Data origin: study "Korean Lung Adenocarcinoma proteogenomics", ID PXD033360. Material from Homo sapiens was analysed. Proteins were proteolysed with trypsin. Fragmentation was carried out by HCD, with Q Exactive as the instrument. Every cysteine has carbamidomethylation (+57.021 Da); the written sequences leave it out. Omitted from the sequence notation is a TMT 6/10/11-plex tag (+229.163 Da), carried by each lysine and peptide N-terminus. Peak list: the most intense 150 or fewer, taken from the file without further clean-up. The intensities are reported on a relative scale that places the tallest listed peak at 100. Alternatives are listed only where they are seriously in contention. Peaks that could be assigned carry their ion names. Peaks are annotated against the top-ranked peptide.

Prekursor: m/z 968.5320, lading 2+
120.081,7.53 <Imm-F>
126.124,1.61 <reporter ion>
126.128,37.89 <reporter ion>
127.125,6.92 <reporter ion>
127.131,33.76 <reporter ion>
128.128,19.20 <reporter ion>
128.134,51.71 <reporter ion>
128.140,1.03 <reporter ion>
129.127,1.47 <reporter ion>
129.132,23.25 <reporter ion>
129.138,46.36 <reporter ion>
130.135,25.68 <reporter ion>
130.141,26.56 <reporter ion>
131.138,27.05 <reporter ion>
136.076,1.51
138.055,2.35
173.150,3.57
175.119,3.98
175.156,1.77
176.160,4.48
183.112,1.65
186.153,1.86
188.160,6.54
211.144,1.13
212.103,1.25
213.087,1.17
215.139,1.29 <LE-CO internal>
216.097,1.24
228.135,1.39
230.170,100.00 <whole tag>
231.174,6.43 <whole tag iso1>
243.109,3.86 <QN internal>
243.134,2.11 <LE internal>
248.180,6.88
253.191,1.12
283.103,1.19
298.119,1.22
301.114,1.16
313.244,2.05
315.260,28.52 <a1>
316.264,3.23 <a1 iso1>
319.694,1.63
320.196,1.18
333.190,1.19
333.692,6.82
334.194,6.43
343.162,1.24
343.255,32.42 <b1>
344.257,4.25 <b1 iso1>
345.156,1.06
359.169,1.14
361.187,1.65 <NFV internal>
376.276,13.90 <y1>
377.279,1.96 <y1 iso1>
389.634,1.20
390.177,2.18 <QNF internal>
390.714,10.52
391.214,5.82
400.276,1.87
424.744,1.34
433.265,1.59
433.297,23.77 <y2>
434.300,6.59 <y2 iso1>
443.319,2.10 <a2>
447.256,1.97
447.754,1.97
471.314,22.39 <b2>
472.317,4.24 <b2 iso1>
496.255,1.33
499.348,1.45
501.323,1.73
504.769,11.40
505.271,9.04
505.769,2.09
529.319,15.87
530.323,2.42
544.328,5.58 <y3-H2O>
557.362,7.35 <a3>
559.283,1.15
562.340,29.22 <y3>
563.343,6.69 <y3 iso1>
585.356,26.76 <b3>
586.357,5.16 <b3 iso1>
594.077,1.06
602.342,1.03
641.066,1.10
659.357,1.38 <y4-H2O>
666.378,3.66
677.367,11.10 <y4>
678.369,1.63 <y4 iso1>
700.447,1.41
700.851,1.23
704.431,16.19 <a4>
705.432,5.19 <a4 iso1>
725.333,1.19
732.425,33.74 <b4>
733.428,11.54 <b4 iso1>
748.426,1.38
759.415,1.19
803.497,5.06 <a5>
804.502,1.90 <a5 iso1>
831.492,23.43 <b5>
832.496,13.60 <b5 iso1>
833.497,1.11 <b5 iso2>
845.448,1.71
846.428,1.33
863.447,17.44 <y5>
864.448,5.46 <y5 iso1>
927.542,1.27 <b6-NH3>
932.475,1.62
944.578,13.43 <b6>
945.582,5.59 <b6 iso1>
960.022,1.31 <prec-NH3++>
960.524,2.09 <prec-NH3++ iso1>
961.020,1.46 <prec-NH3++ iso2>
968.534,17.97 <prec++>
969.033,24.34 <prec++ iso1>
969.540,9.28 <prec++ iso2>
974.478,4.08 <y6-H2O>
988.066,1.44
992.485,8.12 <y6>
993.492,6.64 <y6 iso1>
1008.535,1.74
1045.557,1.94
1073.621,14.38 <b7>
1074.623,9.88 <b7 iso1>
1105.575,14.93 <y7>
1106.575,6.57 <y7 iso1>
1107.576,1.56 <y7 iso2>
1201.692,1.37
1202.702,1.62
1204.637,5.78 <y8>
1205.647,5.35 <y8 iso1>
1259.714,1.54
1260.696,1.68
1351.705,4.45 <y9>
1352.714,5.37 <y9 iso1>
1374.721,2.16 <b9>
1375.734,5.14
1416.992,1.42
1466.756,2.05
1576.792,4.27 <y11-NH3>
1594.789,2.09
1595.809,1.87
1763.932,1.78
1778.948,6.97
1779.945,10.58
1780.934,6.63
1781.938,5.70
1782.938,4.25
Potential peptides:
1) IQNFVLEWDEGK: 0.99
PTMs: only the fixed ones | Theoretical neutral mass: 1935.0508 Da | Precursor error: -0.7 ppm | Matched intensity: 82% | Bonds covered: 11 of 11 | Protein: Fibronectin type-III domain-containing protein 3A (FNDC3A, Q9Y2H6) | Protein positions: 401-412